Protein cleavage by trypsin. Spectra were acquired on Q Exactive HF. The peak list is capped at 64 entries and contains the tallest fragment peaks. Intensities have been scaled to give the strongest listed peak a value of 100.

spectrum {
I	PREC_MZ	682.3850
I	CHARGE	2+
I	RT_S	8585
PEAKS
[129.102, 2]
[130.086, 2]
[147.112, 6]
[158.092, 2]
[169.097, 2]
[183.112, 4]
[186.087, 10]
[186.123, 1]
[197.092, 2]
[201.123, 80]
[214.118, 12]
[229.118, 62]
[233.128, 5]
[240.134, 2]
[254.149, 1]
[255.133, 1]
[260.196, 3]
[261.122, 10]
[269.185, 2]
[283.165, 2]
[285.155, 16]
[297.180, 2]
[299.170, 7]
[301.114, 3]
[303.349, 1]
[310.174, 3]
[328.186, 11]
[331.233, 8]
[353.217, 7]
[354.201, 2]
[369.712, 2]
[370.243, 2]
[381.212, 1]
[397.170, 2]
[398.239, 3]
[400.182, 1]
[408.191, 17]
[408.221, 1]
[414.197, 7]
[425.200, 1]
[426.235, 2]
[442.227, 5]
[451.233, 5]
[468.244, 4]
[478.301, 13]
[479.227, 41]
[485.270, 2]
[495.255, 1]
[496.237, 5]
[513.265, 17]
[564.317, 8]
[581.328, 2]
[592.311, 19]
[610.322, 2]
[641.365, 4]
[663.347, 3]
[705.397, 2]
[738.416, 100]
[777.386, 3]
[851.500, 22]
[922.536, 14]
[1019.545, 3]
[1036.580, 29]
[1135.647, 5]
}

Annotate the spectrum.
mz,ion
147.112,y1
260.196,y2
331.233,y3
478.301,y4
641.365,y5
738.416,y6
369.712,y6++
851.500,y7
922.536,y8
1036.580,y9
1135.647,y10
229.118,b2
328.186,b3
442.227,b4
513.265,b5
129.102,y1-H2O
130.086,y1-NH3
1019.545,y9-NH3
310.174,b3-H2O
425.200,b4-NH3
495.255,b5-H2O
496.237,b5-NH3
705.397,b7-H2O
201.123,a2
485.270,a5
158.092,internal NA-CO
186.087,internal NA
186.123,internal VN-CO
214.118,internal VN
233.128,internal PY-CO
261.122,internal PY
285.155,internal VNA
299.170,internal NAI
398.239,internal LVNA
408.191,internal PYF
479.227,internal PYFA
592.311,internal PYFAI

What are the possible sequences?
DLVNAIPYFAIK
Posterior probability: 0.99
Also possible: none

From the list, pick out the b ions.
b2, b3, b4 and b5.

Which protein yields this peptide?
Aconitate hydratase B (acnB, B9L6J0, Nautilia profundicola), residues 542 to 553.

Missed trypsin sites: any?
None were missed.